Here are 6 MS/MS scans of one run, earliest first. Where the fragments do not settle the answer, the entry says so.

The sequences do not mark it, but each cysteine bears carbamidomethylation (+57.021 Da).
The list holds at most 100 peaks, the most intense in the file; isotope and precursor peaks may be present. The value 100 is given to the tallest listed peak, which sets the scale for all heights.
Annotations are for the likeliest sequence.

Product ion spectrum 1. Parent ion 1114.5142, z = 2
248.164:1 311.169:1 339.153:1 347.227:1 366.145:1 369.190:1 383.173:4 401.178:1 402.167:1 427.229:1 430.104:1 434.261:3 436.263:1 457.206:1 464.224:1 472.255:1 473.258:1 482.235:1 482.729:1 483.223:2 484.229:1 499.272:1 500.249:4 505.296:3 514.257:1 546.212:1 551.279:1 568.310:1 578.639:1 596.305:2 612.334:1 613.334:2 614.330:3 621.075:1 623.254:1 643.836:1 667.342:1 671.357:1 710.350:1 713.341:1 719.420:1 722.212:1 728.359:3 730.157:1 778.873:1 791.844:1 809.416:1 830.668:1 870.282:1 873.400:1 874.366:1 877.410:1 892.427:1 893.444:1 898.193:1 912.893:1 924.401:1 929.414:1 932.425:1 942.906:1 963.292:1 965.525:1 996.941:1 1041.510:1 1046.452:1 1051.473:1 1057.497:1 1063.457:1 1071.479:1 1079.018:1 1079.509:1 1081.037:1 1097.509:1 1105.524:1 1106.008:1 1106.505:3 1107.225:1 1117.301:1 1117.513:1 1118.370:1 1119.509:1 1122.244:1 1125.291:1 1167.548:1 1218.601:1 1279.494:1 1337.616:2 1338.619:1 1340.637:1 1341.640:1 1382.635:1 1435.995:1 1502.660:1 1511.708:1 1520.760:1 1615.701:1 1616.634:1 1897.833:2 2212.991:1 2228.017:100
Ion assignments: precursor at 2228.02, b6 at 500.25, b5-H2O at 383.17, y5 at 505.30, precursor-NH3^2+ isotope at 1106.51, b8 at 728.36, y4 at 434.26, b6-NH3 at 483.22, b7 at 613.33, y13 at 1337.62, b7-NH3 at 596.31, precursor-NH3^2+ at 1106.01, y7 at 719.42, y21^2+ at 1057.50, b5 at 401.18, y3 at 347.23, y13 isotope at 1338.62, y15 at 1615.70, b6-NH3 isotope at 484.23, a6 at 472.26, precursor-H2O^2+ at 1105.52, b12 at 1119.51, y2 at 248.16, b9-H2O at 873.40, a6 isotope at 473.26, b8-H2O at 710.35, b6-H2O at 482.24
Peptide: NGASAVIDYGNGDCDTLASVTK
Probability correct: 0.90

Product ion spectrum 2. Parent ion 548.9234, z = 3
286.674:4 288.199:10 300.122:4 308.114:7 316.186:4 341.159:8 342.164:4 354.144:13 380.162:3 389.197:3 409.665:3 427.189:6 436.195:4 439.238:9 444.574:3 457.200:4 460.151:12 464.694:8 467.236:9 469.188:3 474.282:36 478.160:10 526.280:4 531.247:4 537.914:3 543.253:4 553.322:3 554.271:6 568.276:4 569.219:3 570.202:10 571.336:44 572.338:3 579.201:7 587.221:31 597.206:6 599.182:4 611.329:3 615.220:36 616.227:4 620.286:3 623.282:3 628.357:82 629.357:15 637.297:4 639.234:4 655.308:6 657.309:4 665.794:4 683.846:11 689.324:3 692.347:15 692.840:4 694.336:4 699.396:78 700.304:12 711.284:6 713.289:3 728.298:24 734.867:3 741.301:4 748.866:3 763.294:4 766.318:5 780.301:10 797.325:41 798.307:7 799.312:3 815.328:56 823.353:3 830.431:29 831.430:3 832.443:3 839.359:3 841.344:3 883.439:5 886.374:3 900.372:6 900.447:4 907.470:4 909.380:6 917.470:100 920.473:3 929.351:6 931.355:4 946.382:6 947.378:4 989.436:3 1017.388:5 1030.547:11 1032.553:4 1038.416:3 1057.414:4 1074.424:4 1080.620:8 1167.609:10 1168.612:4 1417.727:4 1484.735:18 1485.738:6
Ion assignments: y8 at 917.47, y5 at 628.36, y6 at 699.40, b7 at 815.33, y4 at 571.34, b7-H2O at 797.33, b5 at 615.22, y3 at 474.28, a5 at 587.22, y7 at 830.43, b6 at 728.30, y13 at 1484.74, y12^2+ at 692.35, y5 isotope at 629.36, a6 at 700.30, b4-H2O at 460.15, y9 at 1030.55, y2 at 288.20, b4 at 478.16, y10 at 1167.61, b8-H2O^2+ at 464.69, internal GPW at 341.16, b5^2+ at 308.11, b8 at 946.38, b5-H2O at 597.21, y13 isotope at 1485.74, y8-NH3 at 900.45, y10 isotope at 1168.61, b10 at 1074.42, b5 isotope at 616.23, precursor-NH3^3+ at 543.25, b8 isotope at 947.38, y4 isotope at 572.34, y4-H2O at 553.32, y5-NH3 at 611.33, y7 isotope at 831.43
Peptide: CTTDHISMAGPWLR
Probability correct: 0.99

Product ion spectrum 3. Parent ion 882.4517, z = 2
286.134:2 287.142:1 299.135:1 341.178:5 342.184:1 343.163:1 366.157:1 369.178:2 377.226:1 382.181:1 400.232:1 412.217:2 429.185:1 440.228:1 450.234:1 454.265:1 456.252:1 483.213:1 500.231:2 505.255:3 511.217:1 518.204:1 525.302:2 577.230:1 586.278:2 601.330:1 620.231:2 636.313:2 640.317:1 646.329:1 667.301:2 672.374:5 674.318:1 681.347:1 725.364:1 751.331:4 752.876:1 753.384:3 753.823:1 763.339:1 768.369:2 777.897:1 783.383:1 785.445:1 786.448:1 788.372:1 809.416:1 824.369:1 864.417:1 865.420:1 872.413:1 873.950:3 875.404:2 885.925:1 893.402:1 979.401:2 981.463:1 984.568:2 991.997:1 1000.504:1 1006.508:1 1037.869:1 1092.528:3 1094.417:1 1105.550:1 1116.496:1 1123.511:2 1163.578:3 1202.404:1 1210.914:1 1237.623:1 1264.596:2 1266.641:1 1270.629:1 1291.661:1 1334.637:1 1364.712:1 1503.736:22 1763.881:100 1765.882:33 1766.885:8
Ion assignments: y14 at 1503.74, b6 at 672.37, y7 at 751.33, y5 at 505.26, precursor-NH3^2+ at 873.95, y11 at 1163.58, y10 at 1092.53, y8 at 864.42, b5 at 601.33, b7 at 785.45, y8 isotope at 865.42, y12^2+ at 646.33, y12 at 1291.66, b7 isotope at 786.45
Peptide: FLPDKAIDLMDEAASK
Probability correct: 0.90

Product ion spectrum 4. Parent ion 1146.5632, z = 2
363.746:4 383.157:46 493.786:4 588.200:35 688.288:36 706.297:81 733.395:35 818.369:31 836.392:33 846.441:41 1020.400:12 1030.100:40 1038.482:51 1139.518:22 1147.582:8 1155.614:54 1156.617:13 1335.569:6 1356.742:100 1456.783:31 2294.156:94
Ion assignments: y10 at 1155.61, b9 at 1038.48, b7 at 836.39, y13 at 1456.78, b7-H2O at 818.37, y10 isotope at 1156.62
Peptide: EFDMTVITTVPNVSYLAYTK
Probability correct: 0.60

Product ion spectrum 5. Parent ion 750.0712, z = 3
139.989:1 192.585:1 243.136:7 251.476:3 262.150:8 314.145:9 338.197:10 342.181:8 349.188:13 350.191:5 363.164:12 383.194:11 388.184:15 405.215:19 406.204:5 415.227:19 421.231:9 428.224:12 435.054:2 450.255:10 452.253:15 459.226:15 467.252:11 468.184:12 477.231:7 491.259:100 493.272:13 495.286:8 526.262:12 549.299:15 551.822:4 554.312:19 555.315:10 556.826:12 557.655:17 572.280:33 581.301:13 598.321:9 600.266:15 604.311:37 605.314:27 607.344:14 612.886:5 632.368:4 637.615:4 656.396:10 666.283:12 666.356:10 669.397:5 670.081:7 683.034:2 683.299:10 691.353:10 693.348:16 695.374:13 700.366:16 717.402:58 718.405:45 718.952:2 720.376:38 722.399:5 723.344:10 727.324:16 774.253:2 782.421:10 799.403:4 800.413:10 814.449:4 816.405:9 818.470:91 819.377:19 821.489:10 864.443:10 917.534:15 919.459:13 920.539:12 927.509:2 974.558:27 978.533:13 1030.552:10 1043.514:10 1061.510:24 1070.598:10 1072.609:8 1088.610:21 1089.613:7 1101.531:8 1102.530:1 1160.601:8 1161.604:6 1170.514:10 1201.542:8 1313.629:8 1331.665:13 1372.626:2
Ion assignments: y5 at 491.26, y8 at 818.47, y10 at 974.56, b9 at 1061.51, y11 at 1088.61, b6-H2O at 700.37, b3-H2O at 388.18, y9 at 917.53, b4-H2O at 459.23, b12 at 1331.67, y3 at 349.19, b9-H2O at 1043.51, y11-H2O at 1070.60, y2 at 262.15, b10 at 1160.60, b12-H2O at 1313.63, b4 at 477.23, y11 isotope at 1089.61, b2 at 243.14, b10 isotope at 1161.60, b3 at 406.20, y3 isotope at 350.19, b7-NH3 at 814.45
Peptide: EIYAQLIDDVNGVTILAASSR
Probability correct: 0.99

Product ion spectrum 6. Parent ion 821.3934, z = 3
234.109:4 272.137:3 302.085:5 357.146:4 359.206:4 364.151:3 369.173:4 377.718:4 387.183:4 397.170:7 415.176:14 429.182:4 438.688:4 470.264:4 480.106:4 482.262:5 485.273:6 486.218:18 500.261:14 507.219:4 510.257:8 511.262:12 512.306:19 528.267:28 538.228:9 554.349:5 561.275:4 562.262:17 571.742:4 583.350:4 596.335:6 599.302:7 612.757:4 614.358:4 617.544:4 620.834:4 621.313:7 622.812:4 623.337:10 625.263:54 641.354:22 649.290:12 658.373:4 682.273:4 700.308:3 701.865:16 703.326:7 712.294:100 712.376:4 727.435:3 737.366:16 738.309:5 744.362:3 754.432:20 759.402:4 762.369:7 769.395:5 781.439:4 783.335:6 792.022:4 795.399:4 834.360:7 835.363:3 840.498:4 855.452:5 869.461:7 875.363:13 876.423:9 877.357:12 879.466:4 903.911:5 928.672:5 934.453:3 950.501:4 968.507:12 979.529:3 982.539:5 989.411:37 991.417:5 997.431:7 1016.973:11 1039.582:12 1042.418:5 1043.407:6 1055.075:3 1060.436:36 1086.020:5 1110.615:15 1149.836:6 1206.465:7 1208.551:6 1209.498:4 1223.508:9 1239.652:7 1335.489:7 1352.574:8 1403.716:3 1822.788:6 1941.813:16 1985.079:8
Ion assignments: y6 at 712.29, y5 at 625.26, y8 at 989.41, y9 at 1060.44, b5 at 528.27, b6 at 641.35, b7 at 754.43, b11 at 1110.62, b4 at 415.18, y7 at 875.36, b10 at 1039.58, b6-H2O at 623.34, y4 at 538.23, y10 at 1223.51, b5-H2O at 510.26, y10-NH3 at 1206.47, b12 at 1239.65, b8 at 869.46, b4-H2O at 397.17, y9-NH3 at 1043.41, y9-H2O at 1042.42, b9-H2O at 950.50, y7-H2O^2+ at 429.18, y3-CH4SO at 359.21, internal AEY at 364.15
Peptide: EGDLLLLDVAAEYANYSSDM[Oxidation]TR
Probability correct: 0.90

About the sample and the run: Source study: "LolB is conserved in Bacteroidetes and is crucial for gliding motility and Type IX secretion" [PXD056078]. organism=Flavobacterium johnsoniae. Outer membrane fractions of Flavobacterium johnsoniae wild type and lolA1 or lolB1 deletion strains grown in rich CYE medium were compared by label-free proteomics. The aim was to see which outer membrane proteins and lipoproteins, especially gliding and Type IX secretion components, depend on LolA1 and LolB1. Proteins were proteolysed with trypsin. Spectra were acquired on timsTOF Pro.